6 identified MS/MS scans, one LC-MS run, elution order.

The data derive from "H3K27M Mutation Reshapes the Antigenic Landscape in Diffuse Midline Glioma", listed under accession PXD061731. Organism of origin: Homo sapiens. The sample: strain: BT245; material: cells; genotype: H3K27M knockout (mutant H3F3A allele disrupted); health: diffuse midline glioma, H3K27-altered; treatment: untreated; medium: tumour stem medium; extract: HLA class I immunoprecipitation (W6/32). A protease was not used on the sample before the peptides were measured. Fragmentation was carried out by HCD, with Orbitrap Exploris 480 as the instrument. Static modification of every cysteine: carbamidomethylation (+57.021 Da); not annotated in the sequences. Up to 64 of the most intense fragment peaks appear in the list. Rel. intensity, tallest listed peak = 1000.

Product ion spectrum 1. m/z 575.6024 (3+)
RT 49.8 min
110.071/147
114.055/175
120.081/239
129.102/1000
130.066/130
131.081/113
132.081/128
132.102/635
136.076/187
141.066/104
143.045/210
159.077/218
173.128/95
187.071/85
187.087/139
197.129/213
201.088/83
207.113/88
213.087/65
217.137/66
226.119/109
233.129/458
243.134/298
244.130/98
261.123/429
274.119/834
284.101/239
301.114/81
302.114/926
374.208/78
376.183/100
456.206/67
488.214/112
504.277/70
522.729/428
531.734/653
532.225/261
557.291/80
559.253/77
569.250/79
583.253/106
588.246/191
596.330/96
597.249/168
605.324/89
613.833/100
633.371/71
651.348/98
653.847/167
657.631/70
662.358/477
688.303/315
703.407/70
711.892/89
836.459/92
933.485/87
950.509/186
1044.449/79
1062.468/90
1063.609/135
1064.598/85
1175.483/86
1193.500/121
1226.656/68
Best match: DANIHGHTESMISAEL (probable, 90%)
Modifications: none
From protein: Inactive tyrosine-protein kinase transmembrane receptor ROR1 (ROR1, Q01973)
Protein's organism: Homo sapiens
Neutral mass: 1723.785 Da
Peak labels: 110.071 immonium H; 132.102 y1; 159.077 a2; 187.071 b2; 243.134 y2-18; 301.114 b3; 488.214 b9^2; 522.729 b10-18^2; 531.734 b10^2; 588.246 b11-18^2; 597.249 b11^2; 688.303 b13-18^2; 1044.449 b10-18; 1062.468 b10; 1175.483 b11-18; 1193.500 b11
Probably co-isolated: DWVPYINGKFKKDN [z=3] - 302.114 b2; 376.183 y3; 504.277 y4; 651.348 y5; 836.459 y7; 950.509 y8; 1226.656 y10

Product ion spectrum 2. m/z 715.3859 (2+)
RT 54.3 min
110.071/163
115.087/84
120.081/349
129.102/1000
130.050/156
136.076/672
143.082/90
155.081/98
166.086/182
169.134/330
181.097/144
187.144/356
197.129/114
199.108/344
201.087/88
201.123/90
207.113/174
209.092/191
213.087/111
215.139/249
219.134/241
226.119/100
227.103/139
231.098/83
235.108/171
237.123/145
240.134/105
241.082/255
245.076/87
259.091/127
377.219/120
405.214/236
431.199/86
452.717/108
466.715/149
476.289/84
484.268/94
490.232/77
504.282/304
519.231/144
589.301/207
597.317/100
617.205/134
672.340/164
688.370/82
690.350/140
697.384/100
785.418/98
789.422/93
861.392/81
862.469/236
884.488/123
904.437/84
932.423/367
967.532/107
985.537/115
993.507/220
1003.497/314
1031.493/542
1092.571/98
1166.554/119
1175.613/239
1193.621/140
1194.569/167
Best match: EPPVVKTEMVTIS (probable, 90%)
Modifications: none
From protein: Band 4.1-like protein 2 (EPB41L2, O43491)
Protein's organism: Homo sapiens
Neutral mass: 1428.757 Da
Peak labels: 199.108 a2; 201.123 y2-18; 209.092 b2-18; 219.134 y2; 227.103 b2; 405.214 b4-18; 504.282 y9^2; 597.317 b11-18^2; 862.469 b8-18; 993.507 b9-18; 1092.571 b10-18; 1193.621 b11-18

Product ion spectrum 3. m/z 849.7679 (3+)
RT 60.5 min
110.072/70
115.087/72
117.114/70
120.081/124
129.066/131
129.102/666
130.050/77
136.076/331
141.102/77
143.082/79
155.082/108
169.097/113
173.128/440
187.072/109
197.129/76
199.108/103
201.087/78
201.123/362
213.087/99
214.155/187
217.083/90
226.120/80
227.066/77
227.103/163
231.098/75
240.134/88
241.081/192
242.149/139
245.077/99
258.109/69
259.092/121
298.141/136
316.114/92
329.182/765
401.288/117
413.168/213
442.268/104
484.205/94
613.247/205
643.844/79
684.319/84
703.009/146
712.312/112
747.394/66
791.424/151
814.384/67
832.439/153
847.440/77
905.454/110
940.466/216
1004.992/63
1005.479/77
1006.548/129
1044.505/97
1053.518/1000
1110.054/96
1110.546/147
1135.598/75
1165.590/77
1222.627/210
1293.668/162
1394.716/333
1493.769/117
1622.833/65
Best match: SLQLPEADAEVTASESKSSTDILR (confident, 99%)
Modifications: none
From protein: Protein AHNAK2 (AHNAK2, Q8IVF2)
Protein's organism: Homo sapiens
Neutral mass: 2546.282 Da
Peak labels: 173.128 a2; 187.072 internal AD; 199.108 internal PE-28; 201.087 internal EA; 201.123 b2; 214.155 internal LQ-28; 217.083 internal SE; 227.103 internal PE; 242.149 internal LQ; 258.109 internal ADA; 298.141 internal PEA; 316.114 internal EAD; 329.182 b3; 401.288 y3; 413.168 internal PEAD; 442.268 b4; 484.205 internal PEADA; 613.247 internal PEADAE; 747.394 y14^2; 791.424 y7; 847.440 y16^2; 940.466 y18^2; 1004.992 y19^2; 1006.548 y9; 1044.505 y20-18^2; 1053.518 y20^2; 1110.054 y21^2; 1110.546 y21^2 M+1; 1135.598 y10; 1222.627 y11; 1293.668 y12; 1394.716 y13; 1493.769 y14; 1622.833 y15

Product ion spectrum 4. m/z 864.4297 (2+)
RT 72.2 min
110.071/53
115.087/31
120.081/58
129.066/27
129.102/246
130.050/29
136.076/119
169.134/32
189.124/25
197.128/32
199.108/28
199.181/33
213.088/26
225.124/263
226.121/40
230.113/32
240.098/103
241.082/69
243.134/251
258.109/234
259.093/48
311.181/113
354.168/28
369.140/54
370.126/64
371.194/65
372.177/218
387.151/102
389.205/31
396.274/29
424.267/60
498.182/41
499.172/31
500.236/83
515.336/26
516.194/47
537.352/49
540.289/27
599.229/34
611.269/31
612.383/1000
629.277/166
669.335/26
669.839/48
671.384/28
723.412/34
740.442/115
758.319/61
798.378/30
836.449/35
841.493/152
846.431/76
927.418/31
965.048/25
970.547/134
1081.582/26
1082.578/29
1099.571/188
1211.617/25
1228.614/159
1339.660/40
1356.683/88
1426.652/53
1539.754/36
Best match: (ac)-SLEQEEETQPGRLLG (confident, 99%)
Modifications: acetylation on the N-terminus
From protein: Sideroflexin-4 (SFXN4, Q6P4A7)
Protein's organism: Homo sapiens
Neutral mass: 1726.845 Da
Peak labels: 130.050 b1; 189.124 y2; 225.124 b2-18; 226.121 internal QP; 230.113 internal TQ; 240.098 internal EQ-18; 241.082 internal EE-18; 243.134 b2; 258.109 internal EQ; 259.093 internal EE; 311.181 internal PGR; 354.168 b3-18; 369.140 internal EQE-18; 371.194 internal LEQ; 372.177 b3; 387.151 internal EQE; 424.267 internal PGRL; 500.236 b4; 515.336 y5; 516.194 internal EQEE; 537.352 internal PGRLL; 611.269 b5-18; 612.383 y6; 629.277 b5; 669.839 y12-18^2; 723.412 y7-17; 740.442 y7; 758.319 b6; 841.493 y8; 970.547 y9; 1081.582 y10-18; 1082.578 y10-18 M+1; 1099.571 y10; 1228.614 y11; 1339.660 y12-17; 1356.683 y12; 1426.652 b12; 1539.754 b13

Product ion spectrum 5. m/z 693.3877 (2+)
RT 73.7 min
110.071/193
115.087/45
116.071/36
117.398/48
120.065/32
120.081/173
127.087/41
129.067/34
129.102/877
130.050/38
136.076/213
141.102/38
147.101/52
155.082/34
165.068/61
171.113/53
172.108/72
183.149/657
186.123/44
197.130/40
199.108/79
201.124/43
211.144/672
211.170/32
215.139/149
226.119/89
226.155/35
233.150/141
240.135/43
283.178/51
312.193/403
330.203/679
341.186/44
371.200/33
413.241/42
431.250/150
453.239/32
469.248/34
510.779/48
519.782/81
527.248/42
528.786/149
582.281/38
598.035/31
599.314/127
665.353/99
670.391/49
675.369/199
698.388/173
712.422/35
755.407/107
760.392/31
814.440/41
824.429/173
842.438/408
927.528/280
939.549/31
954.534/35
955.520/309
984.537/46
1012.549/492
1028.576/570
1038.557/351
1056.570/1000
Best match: (ac)-ATRVEVGSITPLT (confident, 99%)
Modifications: acetylation on the N-terminus
From protein: Uncharacterized protein KIAA1671 (KIAA1671, Q9BY89)
Protein's organism: Homo sapiens
Neutral mass: 1384.761 Da
Peak labels: 120.065 y1; 171.113 internal TP-28; 183.149 internal PL-28; 199.108 internal TP; 201.124 internal SI; 211.144 internal PL; 215.139 y2-18; 233.150 y2; 312.193 y3-18; 330.203 y3; 341.186 b6-17^2; 371.200 b3; 413.241 y4-18; 431.250 y4; 519.782 b10-18^2; 528.786 b10^2; 599.314 b5; 670.391 a6; 698.388 b6; 755.407 b7; 814.440 a8; 824.429 b8-18; 842.438 b8; 927.528 a9; 955.520 b9; 1028.576 a10; 1038.557 b10-18; 1056.570 b10

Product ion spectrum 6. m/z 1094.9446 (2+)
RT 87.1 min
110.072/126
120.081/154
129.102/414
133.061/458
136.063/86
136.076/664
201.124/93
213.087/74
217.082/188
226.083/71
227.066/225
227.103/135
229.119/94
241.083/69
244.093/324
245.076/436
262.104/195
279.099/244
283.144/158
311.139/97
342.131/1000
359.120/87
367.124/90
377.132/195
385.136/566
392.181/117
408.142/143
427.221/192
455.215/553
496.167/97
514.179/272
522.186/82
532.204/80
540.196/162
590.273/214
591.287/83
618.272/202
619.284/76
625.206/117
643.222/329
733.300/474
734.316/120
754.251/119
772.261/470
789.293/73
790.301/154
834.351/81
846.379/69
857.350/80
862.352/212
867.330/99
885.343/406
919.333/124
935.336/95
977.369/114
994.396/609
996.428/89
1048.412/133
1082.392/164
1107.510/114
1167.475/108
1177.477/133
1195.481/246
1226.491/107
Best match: YFPDGDEEELPEDLYDEN (probable, 90%)
Modifications: none
From protein: Large ribosomal subunit protein uL3m (MRPL3, P09001)
Protein's organism: Homo sapiens
Neutral mass: 2187.875 Da
Peak labels: 120.081 immonium F; 133.061 y1; 136.076 immonium Y; 244.093 y2-18; 245.076 y2-17; 262.104 y2; 283.144 a2; 311.139 b2; 342.131 internal PED; 359.120 y3-18; 377.132 y3; 385.136 internal PDGD; 392.181 internal DLY; 408.142 internal YDE; 455.215 internal LPED; 514.179 internal PDGDE; 522.186 y4-18; 540.196 y4; 643.222 internal PDGDEE; 733.300 internal PEDLYD; 935.336 b8-18; 977.369 y8-17; 994.396 y8; 1082.392 b9; 1177.477 b10-18; 1195.481 b10